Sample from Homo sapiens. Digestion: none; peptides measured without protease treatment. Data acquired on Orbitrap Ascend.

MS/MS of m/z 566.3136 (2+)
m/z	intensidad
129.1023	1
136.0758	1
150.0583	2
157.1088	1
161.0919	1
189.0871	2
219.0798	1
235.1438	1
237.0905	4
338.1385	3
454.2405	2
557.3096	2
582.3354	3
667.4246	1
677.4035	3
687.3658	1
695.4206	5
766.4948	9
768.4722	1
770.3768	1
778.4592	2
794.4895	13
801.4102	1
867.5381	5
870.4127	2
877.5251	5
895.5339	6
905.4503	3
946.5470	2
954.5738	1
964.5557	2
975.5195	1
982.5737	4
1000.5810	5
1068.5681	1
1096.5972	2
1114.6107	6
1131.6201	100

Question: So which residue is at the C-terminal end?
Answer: M, that is, methionine.

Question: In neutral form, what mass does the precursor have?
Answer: Mass (neutral) 1130.613 Da, computed as (m/z − 1.00728) × 2.

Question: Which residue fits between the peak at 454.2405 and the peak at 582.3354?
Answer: The gap is 128.0949, which matches lysine (K), residue mass 128.0950.

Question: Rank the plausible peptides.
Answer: RPAEKLVTSM (99%)

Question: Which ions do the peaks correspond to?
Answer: 150.0583 [y1+] | 219.0798 [y2-H2O+] | 237.0905 [y2+] | 338.1385 [y3+] | 454.2405 [b4+] | 557.3096 [precursor-H2O++] | 582.3354 [b5+] | 667.4246 [a6+] | 677.4035 [b6-H2O+] | 695.4206 [b6+] | 766.4948 [a7+] | 794.4895 [b7+] | 867.5381 [a8+] | 877.5251 [b8-H2O+] | 895.5339 [b8+] | 954.5738 [a9+] | 964.5557 [b9-H2O+] | 975.5195 [y9+] | 982.5737 [b9+] | 1131.6201 [precursor+]

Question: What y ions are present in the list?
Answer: y1, y2, y3 and y9.

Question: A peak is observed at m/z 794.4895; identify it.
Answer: The ion b7+ gives the peak at m/z 794.4895; it corresponds to the first 7 residues (RPAEKLV), charge 1+.

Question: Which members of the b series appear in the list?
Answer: b4, b5, b6, b7, b8 and b9.

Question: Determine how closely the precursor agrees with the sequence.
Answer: Since the calculated m/z is 566.3132, the error works out to +0.8 ppm.